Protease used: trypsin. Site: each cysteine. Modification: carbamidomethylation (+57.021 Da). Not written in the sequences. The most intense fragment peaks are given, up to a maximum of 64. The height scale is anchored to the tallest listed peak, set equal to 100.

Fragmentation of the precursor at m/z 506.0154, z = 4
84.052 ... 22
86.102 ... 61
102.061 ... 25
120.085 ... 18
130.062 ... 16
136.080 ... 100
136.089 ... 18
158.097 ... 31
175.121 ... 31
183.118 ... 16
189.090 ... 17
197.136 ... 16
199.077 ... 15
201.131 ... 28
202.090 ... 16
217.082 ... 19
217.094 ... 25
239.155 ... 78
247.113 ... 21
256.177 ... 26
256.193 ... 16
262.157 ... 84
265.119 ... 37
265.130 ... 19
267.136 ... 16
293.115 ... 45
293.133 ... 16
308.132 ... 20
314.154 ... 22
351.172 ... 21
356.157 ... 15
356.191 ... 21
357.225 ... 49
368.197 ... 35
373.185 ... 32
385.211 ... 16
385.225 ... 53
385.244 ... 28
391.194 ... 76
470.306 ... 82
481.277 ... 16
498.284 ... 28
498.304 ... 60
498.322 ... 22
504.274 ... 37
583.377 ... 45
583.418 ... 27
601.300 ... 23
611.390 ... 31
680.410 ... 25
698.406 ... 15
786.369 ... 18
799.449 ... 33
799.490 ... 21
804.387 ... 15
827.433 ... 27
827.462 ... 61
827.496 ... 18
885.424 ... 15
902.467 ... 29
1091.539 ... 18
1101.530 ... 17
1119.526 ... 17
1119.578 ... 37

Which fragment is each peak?
y1 +R (175.121) | y2 +S (262.157) | y3 +E (391.194) | y4 +L (504.274) | y8 (902.467) | b2 +VR (256.177) | b3 +E (385.225) | b4 +I (498.304) | b5 +I (611.390) | b6 +S (698.406) | b7 +E (827.462) | b9 +YE (1119.578) | y1-NH3 (158.097) | y3-H2O (373.185) | y5-NH3 (601.300) | y7-NH3 (786.369) | y8-NH3 (885.424) | b2-NH3 (239.155) | b3-NH3 (368.197) | b4-NH3 (481.277) | b6-H2O (680.410) | b9-H2O (1101.530) | a3 (357.225) | a4 (470.306) | internal SE-CO (189.090) | internal SE (217.082) | internal EY-CO (265.119) | internal EY (293.115)

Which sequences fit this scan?
VREIISEYEVANNLESR [very high]

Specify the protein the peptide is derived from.
ATP-dependent zinc metalloprotease FtsH (ftsH, P71408, Helicobacter pylori), residues 607 to 623.

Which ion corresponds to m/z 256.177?
The annotation at m/z 256.177 is b2, which stands for the first 2 residues (VR), charge 1+.